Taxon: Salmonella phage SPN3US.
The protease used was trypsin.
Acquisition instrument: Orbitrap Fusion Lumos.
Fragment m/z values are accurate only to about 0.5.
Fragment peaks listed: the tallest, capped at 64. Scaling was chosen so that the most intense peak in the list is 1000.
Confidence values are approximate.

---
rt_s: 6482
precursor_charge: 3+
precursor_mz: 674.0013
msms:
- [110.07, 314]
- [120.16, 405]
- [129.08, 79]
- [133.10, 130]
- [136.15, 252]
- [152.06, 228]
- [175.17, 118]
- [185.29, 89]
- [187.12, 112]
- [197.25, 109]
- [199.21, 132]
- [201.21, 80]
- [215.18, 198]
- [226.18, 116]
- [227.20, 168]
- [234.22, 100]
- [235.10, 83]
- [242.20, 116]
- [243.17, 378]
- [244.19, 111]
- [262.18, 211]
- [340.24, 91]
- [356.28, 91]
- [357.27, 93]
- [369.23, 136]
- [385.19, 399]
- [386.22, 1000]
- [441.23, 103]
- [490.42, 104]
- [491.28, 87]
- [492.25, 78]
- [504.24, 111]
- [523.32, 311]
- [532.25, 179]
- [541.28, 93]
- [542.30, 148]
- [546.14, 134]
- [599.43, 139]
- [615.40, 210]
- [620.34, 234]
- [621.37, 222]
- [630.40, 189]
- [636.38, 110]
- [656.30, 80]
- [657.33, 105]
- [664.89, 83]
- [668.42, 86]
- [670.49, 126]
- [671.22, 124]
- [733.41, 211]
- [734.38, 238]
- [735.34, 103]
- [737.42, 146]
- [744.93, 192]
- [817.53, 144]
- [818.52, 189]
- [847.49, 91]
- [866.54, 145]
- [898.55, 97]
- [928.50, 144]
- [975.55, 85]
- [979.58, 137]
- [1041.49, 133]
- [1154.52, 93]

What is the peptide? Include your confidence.
[-17.0265]-QLC[+57.0215]FMQHIIETLHPGGR [0.99]

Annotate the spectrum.
y1 175.17, y4 386.22, y5 523.32, y5++ 262.18, y6 636.38, y7 737.42, y9 979.58, y9++ 490.42, y11++ 615.40, y13++ 744.93, y15++ 898.55, b3 385.19, b4 532.25, b7 928.50, b8 1041.49, b9 1154.52, y2-NH3 215.18, a2 197.25, a3 357.27, a4 504.24, y4-NH3 or y7++ 369.23, y8 or b14++ 866.54, imm(H) 110.07, imm(F) 120.16

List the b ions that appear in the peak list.
b3, b4, b7, b8 and b9.